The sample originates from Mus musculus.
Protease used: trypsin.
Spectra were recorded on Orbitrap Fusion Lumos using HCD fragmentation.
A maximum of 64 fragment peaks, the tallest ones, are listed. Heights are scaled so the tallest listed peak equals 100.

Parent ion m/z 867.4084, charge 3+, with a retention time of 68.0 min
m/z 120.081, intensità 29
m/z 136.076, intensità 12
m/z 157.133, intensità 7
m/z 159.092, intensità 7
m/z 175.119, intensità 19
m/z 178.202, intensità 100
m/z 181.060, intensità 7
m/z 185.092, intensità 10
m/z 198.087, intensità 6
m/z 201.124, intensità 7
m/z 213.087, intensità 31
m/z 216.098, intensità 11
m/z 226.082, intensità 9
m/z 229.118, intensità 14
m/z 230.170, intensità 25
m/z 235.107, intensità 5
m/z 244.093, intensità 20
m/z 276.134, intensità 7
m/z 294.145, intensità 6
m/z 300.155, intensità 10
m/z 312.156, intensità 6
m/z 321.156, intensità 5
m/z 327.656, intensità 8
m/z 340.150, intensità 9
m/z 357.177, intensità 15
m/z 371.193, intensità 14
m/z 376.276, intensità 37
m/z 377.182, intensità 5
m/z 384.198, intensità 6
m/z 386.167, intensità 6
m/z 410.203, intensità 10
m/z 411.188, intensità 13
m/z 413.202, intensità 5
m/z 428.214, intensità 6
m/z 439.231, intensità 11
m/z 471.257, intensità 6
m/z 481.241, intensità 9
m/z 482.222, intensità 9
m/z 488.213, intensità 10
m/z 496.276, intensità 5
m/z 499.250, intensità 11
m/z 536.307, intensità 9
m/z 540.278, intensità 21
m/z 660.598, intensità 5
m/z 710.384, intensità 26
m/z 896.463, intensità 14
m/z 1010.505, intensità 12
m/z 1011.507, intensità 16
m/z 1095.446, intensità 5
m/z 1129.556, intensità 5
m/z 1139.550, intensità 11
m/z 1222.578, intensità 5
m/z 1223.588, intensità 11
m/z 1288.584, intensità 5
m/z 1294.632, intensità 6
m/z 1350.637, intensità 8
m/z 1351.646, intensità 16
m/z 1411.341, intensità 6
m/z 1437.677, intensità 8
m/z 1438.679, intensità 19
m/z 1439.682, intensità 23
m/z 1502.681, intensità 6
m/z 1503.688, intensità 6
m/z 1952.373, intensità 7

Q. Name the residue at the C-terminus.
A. That is arginine (R).

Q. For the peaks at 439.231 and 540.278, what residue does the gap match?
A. Difference 101.047, in line with threonine (T) (residue mass 101.048).

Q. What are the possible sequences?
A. QDLAAIPDFQSGAM(+15.99)ENWGLTTYR
Probability: 0.98

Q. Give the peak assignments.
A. 120.081 is imm F, 136.076 is imm Y, 159.092 is imm W, 175.119 is y1, 216.098 is a2, 226.082 is b2-H2O, 244.093 is b2, 300.155 is DLA internal, 321.156 is y2-NH3, 340.150 is b3-NH3, 357.177 is b3, 371.193 is DLAA internal, 410.203 is b4-H2O, 411.188 is b4-NH3, 428.214 is b4, 439.231 is y3, 471.257 is a5, 481.241 is b5-H2O, 482.222 is b5-NH3, 488.213 is PDFQ internal, 499.250 is b5, 540.278 is y4, 710.384 is y6, 896.463 is y7, 1010.505 is y8, 1139.550 is y9, 1222.578 is y10-CH4SO, 1350.637 is y12-CH4SO, 1437.677 is y13-CH4SO

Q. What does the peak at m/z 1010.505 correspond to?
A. The ion y8 accounts for m/z 1010.505: the last 8 residues (NWGLTTYR), charge 1+.